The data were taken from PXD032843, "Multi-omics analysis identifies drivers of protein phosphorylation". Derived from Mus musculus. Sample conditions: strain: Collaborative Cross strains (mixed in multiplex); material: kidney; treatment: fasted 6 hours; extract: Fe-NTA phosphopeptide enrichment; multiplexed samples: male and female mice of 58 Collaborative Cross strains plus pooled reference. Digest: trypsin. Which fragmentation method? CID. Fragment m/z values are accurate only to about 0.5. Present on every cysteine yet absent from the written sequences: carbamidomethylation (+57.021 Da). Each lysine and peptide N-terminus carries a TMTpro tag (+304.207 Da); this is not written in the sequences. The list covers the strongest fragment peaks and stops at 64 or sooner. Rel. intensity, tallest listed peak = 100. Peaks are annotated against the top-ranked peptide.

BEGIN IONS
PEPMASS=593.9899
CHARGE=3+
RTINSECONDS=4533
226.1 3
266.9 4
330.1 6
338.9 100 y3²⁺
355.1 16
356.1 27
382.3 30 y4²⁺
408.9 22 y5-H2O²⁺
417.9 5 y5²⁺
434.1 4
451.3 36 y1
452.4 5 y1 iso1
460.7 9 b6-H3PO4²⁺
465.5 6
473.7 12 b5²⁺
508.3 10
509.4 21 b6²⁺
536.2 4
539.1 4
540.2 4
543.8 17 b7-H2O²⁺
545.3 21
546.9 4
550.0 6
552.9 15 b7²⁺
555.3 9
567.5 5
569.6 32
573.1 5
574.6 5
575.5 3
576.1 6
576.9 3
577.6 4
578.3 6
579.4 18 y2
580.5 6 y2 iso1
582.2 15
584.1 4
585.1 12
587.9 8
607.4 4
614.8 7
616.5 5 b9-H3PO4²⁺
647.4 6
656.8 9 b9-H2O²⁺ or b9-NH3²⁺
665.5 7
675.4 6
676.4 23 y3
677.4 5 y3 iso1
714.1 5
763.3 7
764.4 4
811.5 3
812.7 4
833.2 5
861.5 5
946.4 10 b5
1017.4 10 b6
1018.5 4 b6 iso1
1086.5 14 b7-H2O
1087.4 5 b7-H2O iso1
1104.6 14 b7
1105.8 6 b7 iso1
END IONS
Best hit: VS(ph)FDIASPQK [99%]
Chemical formula: C65[13C]14H129N14[15N]4O25P; Monoisotopic mass: 1778.9465 Da; Matched intensity: 57%; Backbone bonds with an ion: 5 of 9; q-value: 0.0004; Source protein: Immunoglobulin superfamily member 5 (Igsf5, Q7TSN7); Taxon: Mus musculus; Measured neutral mass: 1778.948 Da; Stretches of unproven order: V1-I5